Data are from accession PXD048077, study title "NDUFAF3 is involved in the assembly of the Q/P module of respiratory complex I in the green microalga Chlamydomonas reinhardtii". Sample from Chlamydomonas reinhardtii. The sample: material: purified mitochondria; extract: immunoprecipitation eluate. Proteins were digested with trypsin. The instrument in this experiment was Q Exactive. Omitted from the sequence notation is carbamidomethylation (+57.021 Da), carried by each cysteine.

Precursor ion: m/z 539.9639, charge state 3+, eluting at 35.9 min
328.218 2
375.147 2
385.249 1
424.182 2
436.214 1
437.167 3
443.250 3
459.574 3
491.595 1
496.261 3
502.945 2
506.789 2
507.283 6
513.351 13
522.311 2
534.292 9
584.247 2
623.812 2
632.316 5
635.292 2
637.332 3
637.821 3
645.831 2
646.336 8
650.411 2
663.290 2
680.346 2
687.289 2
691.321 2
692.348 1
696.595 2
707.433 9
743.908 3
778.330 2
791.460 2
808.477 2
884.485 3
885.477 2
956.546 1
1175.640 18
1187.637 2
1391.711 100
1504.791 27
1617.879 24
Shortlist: {"ILTDYGFTGHPLRK": "99%"}
Molecular formula: C75H116N20O20 | Calculated mass: 1616.8675 Da | Bonds covered: 9 of 13 | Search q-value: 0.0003 | Precursor neutral mass: 1616.870 Da
Peaks accounted for:
328.218  b3
437.167  int(TDYG)
443.250  b4
506.789  y9²⁺
513.351  y4
534.292  parent-NH3³⁺
645.831  y11²⁺
650.411  y5
707.433  y6
791.460  y7-NH3
808.477  y7
1175.640  y10
1391.711  y12
1504.791  y13
1617.879  parent